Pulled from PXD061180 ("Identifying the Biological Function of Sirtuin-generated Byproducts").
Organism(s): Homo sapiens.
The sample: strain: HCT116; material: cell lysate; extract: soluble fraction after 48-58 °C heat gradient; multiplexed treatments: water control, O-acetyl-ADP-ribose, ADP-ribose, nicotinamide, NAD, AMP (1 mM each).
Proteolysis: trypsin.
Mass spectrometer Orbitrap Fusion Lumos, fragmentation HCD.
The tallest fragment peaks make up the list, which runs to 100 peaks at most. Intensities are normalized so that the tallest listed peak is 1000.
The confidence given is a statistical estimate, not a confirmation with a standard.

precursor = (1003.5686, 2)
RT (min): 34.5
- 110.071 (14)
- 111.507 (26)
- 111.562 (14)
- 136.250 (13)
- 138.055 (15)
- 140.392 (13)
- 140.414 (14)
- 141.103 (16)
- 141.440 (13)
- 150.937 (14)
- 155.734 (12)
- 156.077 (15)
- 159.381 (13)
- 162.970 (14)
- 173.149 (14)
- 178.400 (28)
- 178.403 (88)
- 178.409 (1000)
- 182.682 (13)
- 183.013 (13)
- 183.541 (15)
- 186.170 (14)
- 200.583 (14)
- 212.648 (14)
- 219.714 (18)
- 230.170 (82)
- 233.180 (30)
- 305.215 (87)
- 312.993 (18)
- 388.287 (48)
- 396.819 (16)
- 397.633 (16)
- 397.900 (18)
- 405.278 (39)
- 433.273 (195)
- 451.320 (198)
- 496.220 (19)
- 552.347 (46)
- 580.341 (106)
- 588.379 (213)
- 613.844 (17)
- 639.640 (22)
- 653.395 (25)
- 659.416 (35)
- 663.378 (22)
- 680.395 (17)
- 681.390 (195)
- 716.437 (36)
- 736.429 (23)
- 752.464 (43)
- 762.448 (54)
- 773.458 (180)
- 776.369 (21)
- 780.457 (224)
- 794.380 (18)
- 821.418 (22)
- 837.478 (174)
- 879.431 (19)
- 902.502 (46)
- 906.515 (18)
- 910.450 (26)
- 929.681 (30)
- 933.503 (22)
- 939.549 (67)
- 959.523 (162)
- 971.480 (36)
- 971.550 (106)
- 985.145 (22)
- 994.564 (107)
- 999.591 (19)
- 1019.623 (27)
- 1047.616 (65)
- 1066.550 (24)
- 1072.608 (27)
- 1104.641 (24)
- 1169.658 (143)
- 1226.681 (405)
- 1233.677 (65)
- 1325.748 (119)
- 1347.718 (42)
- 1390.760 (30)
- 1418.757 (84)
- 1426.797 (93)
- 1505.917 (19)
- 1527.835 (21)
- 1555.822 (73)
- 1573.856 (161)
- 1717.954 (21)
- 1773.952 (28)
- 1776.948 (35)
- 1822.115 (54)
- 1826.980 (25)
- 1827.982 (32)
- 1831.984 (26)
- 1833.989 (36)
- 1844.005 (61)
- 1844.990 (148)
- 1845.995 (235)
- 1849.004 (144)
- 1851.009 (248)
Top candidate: (tmtpro)-QFTVGPLGEGGAHK(tmtpro) (prob. 99%)
Calculated monoisotopic mass: 2005.1242 Da
Precursor mass error: -0.8 ppm
Share of listed intensity explained: 52%
Termini: one end was not made by the enzyme
Residues the ladder does not order: none
Fragment annotation: 110.071 immonium H, 305.215 cleaved tag, 405.278 a1, 433.273 b1, 451.320 y1, 552.347 a2, 580.341 b2, 588.379 y2, 613.844 y10++, 653.395 a3, 659.416 y3, 663.378 y11++, 681.390 b3, 716.437 y4, 752.464 a4, 762.448 b4-H2O, 773.458 y5, 780.457 b4, 837.478 b5, 902.502 y6, 959.523 y7, 994.564 prec-H2O++, 1019.623 a7, 1047.616 b7, 1072.608 y8, 1104.641 b8, 1169.658 y9, 1226.681 y10, 1233.677 b9, 1325.748 y11, 1347.718 b11, 1390.760 a12, 1418.757 b12, 1426.797 y12, 1555.822 b13, 1573.856 y13